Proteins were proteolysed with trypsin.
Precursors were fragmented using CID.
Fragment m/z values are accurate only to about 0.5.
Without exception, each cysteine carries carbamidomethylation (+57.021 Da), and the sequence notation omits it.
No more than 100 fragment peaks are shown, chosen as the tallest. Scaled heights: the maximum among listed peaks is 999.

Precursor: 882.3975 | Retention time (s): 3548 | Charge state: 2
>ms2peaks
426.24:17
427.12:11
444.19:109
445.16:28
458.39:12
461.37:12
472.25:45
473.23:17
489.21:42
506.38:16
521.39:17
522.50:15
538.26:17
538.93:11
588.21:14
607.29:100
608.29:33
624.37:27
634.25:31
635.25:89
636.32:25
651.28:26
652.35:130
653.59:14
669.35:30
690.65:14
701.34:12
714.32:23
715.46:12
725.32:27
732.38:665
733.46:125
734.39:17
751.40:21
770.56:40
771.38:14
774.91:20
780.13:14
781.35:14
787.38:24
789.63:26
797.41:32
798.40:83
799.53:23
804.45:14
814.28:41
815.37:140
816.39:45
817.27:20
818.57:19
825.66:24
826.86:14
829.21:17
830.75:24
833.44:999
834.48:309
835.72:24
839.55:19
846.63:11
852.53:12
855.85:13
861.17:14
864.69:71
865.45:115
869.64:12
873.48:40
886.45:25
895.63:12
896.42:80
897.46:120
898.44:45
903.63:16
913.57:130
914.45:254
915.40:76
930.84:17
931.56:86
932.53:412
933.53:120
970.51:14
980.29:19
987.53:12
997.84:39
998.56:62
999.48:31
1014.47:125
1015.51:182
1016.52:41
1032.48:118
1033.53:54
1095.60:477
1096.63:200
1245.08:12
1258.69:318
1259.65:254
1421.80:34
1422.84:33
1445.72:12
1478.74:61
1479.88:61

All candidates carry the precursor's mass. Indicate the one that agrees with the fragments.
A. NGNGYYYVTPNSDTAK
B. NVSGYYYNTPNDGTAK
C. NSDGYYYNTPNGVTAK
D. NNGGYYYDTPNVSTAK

A - NGNGYYYVTPNSDTAK.

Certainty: confident
Fragment ions: y6 at 635.25, y7 at 732.38, y8 at 833.44, y9 at 932.53, y10 at 1095.60, y11 at 1258.69, y12 at 1421.80, y13 at 1478.74, y15++ at 825.66, b6 at 669.35, b8 at 931.56, b9 at 1032.48, y7-H2O at 714.32, b5-NH3 at 489.21, b6-H2O at 651.28, b6-NH3 at 652.35, b7-H2O at 814.28, b7-NH3 at 815.37, b8-H2O at 913.57, b8-NH3 at 914.45, b9-H2O at 1014.47, b9-NH3 at 1015.51, precursor-H2O++ at 873.48, y6 M+1 at 636.32, y7 M+1 at 733.46, y8 M+1 at 834.48, y9 M+1 at 933.53, b9-NH3 M+1 at 1016.52, b9 M+1 at 1033.53, y10 M+1 at 1096.63, y11 M+1 at 1259.65, y12 M+1 at 1422.84, y13 M+1 at 1479.88